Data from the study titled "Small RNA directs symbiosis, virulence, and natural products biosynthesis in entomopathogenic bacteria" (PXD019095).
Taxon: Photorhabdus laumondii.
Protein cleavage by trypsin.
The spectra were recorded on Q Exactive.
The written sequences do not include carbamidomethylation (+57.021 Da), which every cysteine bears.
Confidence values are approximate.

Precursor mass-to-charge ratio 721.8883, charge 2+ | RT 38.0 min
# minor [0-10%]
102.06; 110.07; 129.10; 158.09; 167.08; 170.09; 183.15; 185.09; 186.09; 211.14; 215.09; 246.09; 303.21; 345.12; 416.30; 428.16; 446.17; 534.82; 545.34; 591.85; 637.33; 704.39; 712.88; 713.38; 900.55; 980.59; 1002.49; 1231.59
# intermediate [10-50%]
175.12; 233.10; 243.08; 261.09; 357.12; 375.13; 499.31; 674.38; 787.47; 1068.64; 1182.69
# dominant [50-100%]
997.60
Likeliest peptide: EMNAPLIEEIKR
Match confidence: very high
Calculated monoisotopic mass: 1441.7599 Da
Error: +1.5 ppm
Bonds covered: 10 of 11
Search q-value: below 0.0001
Protein match: YtfJ family protein (GPY51_13535, A0A6L9JQ48)
Protein's organism: Photorhabdus laumondii
Measured neutral mass: 1441.762 Da
What each peak is:
102.06  a1
158.09  y1-NH3
175.12  y1
183.15  internal PL-CO
186.09  internal NA
211.14  internal PL
233.10  a2
243.08  b2-H2O
246.09  internal MN
261.09  b2
303.21  y2
357.12  b3-H2O
375.13  b3
416.30  y3
428.16  b4-H2O
446.17  b4
499.31  y8++
534.82  y9++
545.34  y4
591.85  y10++
674.38  y5
712.88  precursor-H2O++
713.38  precursor-NH3++
787.47  y6
900.55  y7
980.59  y8-NH3
997.60  y8
1068.64  y9
1182.69  y10